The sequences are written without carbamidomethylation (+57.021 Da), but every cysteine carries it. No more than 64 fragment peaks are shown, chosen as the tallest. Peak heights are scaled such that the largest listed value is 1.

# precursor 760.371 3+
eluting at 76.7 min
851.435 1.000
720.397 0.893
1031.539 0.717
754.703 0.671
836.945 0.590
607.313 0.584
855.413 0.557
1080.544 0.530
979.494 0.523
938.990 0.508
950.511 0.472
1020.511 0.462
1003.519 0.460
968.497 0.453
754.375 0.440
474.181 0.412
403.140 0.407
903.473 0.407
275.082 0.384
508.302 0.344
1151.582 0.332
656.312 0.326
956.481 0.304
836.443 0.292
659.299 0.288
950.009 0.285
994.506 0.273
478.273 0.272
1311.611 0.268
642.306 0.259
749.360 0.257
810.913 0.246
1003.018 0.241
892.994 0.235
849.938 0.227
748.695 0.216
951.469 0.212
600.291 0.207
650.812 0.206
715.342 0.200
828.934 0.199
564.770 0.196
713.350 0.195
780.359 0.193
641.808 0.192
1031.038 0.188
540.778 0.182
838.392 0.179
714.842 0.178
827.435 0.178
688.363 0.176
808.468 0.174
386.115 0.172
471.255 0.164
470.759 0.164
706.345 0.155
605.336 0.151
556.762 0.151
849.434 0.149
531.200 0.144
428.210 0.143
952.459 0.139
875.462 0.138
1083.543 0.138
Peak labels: y_4 (478.27), y_5 (607.31), y_6 (720.40), y_7 (851.44), y_8 (979.49), y_9 (1080.54), y_9++ (540.78), y_10 (1151.58), y_11 (1311.61), y_11++ (656.31), y_14++ (810.91), y_16++ (903.47), y_17++ (938.99), y_18++ (1003.02), b_2 (275.08), b_3 (403.14), b_4 (474.18), b_5 (531.20), b_6 (659.30), b_8 (855.41), b_8++ (428.21), b_9 (968.50), b_10++ (564.77), b_11++ (600.29), b_12++ (650.81), b_13++ (714.84), b_14++ (780.36), y_18-NH3++ (994.51), b_3-NH3 (386.12), b_8-NH3 (838.39), b_9-NH3 (951.47), b_12-H2O++ (641.81), b_12-NH3++ (642.31), precursor-H2O+++ (754.38), precursor-NH3+++ (754.70), b_13++ iso1 (715.34), y_18++ iso1 (1003.52)
Possible sequences:
- CNQAGKPVICATQMLESMIK (99%)
Mods: only the fixed ones; Molecular formula: C94H163N27O30S4; Intensity explained: 66%; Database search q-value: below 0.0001; Neutral mass: 2278.091 Da; Order not fixed by the main ion series: C1-N2, P7-V8, S17-K20

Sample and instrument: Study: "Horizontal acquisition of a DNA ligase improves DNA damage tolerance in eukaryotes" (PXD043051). This sample is of Adineta vaga origin. Recorded for this sample: material: whole animal soluble protein extract. The enzyme used for digestion was trypsin. Run on timsTOF Pro.